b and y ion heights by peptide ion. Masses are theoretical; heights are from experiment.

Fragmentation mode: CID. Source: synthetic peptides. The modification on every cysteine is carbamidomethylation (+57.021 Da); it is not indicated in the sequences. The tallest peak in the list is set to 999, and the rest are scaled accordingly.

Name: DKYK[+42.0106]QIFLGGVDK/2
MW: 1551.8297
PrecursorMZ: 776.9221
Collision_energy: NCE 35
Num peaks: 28
244.13 70 b2
262.14 120 y2
361.21 60 y3
407.19 170 b3
418.23 150 y4
475.25 599 y5
539.80 20 b8^2
573.83 20 y10^2
577.30 310 b4
588.34 440 y6
596.82 10 b10^2
646.36 30 b11^2
655.36 150 y11^2
703.87 40 b12^2
705.36 150 b5
719.41 999 y12^2
735.40 929 y7
818.44 380 b6
848.49 559 y8
965.51 240 b7
976.55 809 y9
1078.59 490 b8
1135.61 140 b9
1146.65 819 y10
1192.64 60 b10
1291.70 320 b11
1309.72 819 y11
1406.73 380 b12

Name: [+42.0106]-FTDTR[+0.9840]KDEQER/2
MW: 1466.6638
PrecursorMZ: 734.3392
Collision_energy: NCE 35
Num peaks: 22
291.13 20 b2
304.16 20 y2
396.70 30 b6^2
406.16 40 b3
432.22 110 y3
454.21 10 b7^2
507.21 340 b4
518.73 10 b8^2
531.76 100 y8^2
561.26 150 y4
589.28 30 y9^2
639.80 90 y10^2
647.28 30 b10^2
664.29 20 b5
676.29 150 y5
804.38 999 y6
907.42 100 b7
961.47 30 y7
1036.46 20 b8
1177.54 30 y9
1278.59 30 y10
1293.56 20 b10

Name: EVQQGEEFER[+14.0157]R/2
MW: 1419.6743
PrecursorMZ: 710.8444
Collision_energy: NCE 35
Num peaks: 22
229.12 10 b2
345.24 360 y2
357.18 90 b3
375.70 40 y5^2
440.22 10 y6^2
468.73 60 y7^2
474.28 20 y3
485.24 30 b4
532.76 80 y8^2
542.26 40 b5
596.79 110 y9^2
621.35 270 y4
623.79 20 b10^2
646.32 999 y10^2
671.30 70 b6
750.39 140 y5
800.34 40 b7
879.43 10 y6
936.45 50 y7
947.41 40 b8
1076.45 100 b9
1246.57 220 b10

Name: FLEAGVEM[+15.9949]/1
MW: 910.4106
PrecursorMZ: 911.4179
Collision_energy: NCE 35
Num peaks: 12
261.16 10 b2
295.10 100 y2
390.20 60 b3
394.16 70 y3
451.19 220 y4
461.24 60 b4
518.26 130 b5
522.22 559 y5
617.33 999 b6
651.27 310 y6
746.37 879 b7
764.35 30 y7